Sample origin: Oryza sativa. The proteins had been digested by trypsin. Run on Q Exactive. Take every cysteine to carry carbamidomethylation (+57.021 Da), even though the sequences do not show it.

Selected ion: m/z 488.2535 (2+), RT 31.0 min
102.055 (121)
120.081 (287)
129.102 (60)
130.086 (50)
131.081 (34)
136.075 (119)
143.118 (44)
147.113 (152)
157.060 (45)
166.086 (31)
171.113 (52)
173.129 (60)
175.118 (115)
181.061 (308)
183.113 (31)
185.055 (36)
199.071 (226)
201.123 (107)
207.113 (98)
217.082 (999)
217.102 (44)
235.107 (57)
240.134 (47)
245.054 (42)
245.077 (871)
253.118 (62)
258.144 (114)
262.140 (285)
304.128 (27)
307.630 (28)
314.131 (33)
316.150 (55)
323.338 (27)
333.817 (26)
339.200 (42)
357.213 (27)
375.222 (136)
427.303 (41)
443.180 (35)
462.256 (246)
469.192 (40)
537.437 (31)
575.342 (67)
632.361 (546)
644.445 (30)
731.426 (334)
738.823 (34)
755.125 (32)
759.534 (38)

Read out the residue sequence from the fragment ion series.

The precursor ion (m/z 488.2535, charge 2+) has a neutral mass of 974.492 Da.

Reading from the C-terminal end, the y series starts at water plus a proton (19.018):
y1 147.113: +128.095 = K
y2 262.140: +115.027 = D
y3 375.222: +113.082 = L/I
y4 462.256: +87.034 = S
y5 575.342: +113.086 = L/I
y6 632.361: +57.019 = G
y7 731.426: +99.065 = V
Taking the last y ion from MH+ leaves 244.07 = a mass that would fit D + E, or M(+15.99) + P

What the steps support is <gap 244.07>VGLSLDK; they leave the rest open. I and L are not distinguished.

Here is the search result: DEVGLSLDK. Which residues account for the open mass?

DE accounts for the 244.07 gap (calc. 244.070).
The whole peptide comes to 974.492 Da, against 974.492 measured.

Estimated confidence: 0.99
Fragment assignments: a2 217.08 | b2 245.08 | y6 632.36 | y7 731.43 | y2 262.14 | y4 462.26 | y1 147.11 | y3 375.22 | immonium E 102.06 | int GLS 258.14 | int LS 201.12 | y5 575.34 | int LS-CO 173.13 | y1-H2O 129.10 | a3 316.15 | int GL 171.11 | y1-NH3 130.09 | int GLS-H2O 240.13 | int GL-CO 143.12 | int LS-H2O 183.11 | y3-H2O 357.21